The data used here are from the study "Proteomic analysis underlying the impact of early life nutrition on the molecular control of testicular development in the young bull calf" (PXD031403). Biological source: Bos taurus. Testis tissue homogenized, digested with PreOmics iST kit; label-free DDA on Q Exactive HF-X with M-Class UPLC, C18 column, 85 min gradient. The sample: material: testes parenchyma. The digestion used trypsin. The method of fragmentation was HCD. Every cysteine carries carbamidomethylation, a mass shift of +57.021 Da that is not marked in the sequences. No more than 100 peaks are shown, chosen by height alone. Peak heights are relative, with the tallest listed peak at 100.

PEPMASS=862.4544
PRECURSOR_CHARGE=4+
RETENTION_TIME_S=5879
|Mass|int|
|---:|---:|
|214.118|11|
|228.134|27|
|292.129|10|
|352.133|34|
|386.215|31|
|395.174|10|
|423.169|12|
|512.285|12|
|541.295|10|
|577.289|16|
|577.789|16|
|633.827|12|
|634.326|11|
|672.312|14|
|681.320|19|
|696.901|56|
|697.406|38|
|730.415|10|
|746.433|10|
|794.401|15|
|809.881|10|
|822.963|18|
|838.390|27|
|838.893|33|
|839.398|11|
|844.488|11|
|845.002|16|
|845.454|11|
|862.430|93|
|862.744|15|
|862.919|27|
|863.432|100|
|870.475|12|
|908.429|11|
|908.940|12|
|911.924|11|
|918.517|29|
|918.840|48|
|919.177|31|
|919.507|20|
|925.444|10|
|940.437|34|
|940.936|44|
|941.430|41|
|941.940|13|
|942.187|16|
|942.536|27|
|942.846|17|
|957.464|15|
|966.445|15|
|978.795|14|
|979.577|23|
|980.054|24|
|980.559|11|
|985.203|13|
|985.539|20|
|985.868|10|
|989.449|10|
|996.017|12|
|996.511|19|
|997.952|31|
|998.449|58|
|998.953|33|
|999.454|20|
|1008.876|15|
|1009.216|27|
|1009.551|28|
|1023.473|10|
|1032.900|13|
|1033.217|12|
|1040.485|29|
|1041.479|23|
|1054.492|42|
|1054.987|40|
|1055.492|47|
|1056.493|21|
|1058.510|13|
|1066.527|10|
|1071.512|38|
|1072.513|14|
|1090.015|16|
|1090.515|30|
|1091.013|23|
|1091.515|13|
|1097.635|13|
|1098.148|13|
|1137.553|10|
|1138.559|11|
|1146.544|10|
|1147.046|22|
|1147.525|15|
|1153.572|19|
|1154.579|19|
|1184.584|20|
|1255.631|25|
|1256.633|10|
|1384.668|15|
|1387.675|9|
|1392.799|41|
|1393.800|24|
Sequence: MGYAAEAPYDAIHVGAAAPVVPQALIDQLKPGGR
Assignment confidence: 90%
Mods: none; Chemical formula: C155H244N42O45S; Calculated monoisotopic mass: 3445.7816 Da; Mass error: +2.0 ppm; Explained intensity: 24%; Backbone bonds with an ion: 12 of 33; Order taken from the database: M1-Y3, P8-I12, H13-V14, G15-A18, P19-V20, P22-I26, D27-K30, P31-R34
Fragment annotation: [(386.215, "y4"), (870.475, "y8"), (1392.799, "y13"), (696.901, "y13(2+)"), (746.433, "y14(2+)"), (844.488, "y16(2+)"), (979.577, "y20(2+)"), (1097.635, "y22(2+)"), (918.517, "y27(3+)"), (942.187, "y28(3+)"), (985.203, "y29(3+)"), (1008.876, "y30(3+)"), (352.133, "b3"), (423.169, "b4"), (942.536, "y19-NH3(2+)"), (395.174, "a4"), (214.118, "int(AAA)"), (292.129, "int(GYA)"), (697.406, "y13(2+) iso1"), (985.539, "y29(3+) iso1"), (985.868, "y29(3+) iso2"), (1009.216, "y30(3+) iso1"), (1009.551, "y30(3+) iso2"), (1393.800, "y13 iso1")]
Likely also present: LNLEAINYLSAGGDFK (2+, m/z 862.95): b2 228.134, b5 541.295, y7 681.320, y8 794.401, y9 957.464, y10 1071.512, y12 1255.631, y13 1384.668